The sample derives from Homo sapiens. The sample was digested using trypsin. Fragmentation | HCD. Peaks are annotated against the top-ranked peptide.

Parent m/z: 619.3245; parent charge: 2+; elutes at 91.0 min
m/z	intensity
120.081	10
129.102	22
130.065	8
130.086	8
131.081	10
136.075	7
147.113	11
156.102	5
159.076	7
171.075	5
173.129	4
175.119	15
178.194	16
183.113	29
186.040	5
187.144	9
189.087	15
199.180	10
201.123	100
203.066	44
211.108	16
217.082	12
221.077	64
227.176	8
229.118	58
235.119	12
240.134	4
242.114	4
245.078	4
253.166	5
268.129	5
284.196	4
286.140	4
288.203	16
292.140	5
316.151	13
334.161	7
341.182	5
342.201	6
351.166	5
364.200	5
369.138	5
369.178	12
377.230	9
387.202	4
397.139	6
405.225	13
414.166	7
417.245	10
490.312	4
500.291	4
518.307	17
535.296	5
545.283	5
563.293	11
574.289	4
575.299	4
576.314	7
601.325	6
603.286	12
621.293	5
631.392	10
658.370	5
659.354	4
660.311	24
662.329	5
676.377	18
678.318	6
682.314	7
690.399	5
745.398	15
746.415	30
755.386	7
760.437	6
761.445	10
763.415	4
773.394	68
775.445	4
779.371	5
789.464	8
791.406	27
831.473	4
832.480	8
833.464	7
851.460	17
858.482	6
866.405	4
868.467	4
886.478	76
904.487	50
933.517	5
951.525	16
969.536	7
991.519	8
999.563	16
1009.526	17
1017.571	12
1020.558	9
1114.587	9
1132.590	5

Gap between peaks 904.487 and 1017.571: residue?
Observed 113.084, residue mass 113.084, matched to leucine or isoleucine (L/I).

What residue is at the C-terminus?
Residue: serine (S).

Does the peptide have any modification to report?
No, there is none to report.

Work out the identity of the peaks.
GT-CO internal (131.08), GT internal (159.08), II-CO internal (199.18), a2 (201.12), y2-H2O (203.07), b2-H2O (211.11), y2 (221.08), II internal (227.18), b2 (229.12), PH internal (235.12), b3-H2O (268.13), GII internal (284.20), b3 (286.14), PHG internal (292.14), y3-H2O (316.15), y3 (334.16), ILD internal (342.20), b4-H2O (369.18), b8-H2O++ (387.20), PHGI internal (405.23), PHGII internal (518.31), b6-H2O (603.29), b6 (621.29), PHGIIL internal (631.39), b7-H2O (660.31), b7 (678.32), b8-H2O (773.39), b8 (791.41), y8 (851.46), b9-H2O (886.48), b9 (904.49), y10-H2O (991.52), b10-H2O (999.56), y10 (1009.53), b10 (1017.57), b11-H2O (1114.59), b11 (1132.59)

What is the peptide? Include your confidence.
EVGTPHGIILDS [confident, 99%]